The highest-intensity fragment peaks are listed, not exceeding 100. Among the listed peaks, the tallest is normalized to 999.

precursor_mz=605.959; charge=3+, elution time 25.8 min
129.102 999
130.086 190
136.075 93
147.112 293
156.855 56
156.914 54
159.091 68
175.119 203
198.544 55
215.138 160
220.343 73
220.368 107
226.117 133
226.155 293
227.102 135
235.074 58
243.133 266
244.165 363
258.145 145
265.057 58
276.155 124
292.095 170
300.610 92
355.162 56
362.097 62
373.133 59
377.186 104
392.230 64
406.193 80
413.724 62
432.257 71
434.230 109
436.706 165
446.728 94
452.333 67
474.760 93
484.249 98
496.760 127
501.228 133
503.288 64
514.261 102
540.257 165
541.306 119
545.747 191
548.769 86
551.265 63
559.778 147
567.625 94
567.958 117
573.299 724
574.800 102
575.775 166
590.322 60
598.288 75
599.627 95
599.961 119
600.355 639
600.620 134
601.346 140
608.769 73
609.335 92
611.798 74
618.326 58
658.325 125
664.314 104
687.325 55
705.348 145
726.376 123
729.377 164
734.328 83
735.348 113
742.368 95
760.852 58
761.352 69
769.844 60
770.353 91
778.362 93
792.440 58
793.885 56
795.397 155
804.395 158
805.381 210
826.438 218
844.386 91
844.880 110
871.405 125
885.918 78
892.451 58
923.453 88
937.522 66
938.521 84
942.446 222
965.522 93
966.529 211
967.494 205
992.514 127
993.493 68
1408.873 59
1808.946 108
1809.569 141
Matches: {"KDQEPKPS[Phospho]PEPAAVSR": "99%"}
Calculated monoisotopic mass: 1814.8564 Da; Explained intensity: 34%; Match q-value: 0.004; From protein: Zinc finger protein 703 (ZNF703, Q9H7S9); Taxon: Homo sapiens; Stretches of unproven order: D2-E4, P7-S8, A13-S15
Ions assigned:
m/z 175.12: y1
m/z 226.12: b2-H2O
m/z 227.10: b2-NH3
m/z 258.15: AVS internal
m/z 355.16: b3-NH3
m/z 373.13: DQE internal
m/z 413.72: y8^2+
m/z 432.26: y4
m/z 446.73: b8-H3PO4^2+
m/z 496.76: y10-H3PO4^2+
m/z 501.23: b4
m/z 503.29: y5
m/z 545.75: y10^2+
m/z 559.78: b10-H3PO4^2+
m/z 573.30: precursor-H3PO4^3+
m/z 598.29: b5
m/z 599.96: precursor-H2O^3+
m/z 600.36: y6
m/z 608.77: b10^2+
m/z 609.34: y12-H3PO4^2+
m/z 658.33: y12^2+
m/z 726.38: b6
m/z 729.38: y7
m/z 778.36: y14-NH3^2+
m/z 795.40: y15-H3PO4^2+
m/z 826.44: y8
m/z 844.39: y15^2+
m/z 844.88: y15^2+ isotope
m/z 892.45: b8-H3PO4
m/z 992.51: y10-H3PO4

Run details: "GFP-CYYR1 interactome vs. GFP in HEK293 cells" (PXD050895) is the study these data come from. The origin of the sample is Homo sapiens. Sample conditions: strain: HEK293; material: cell lysate; extract: GFP-Trap affinity pull-down. Cleaved with trypsin. Acquired on Q Exactive HF-X with HCD.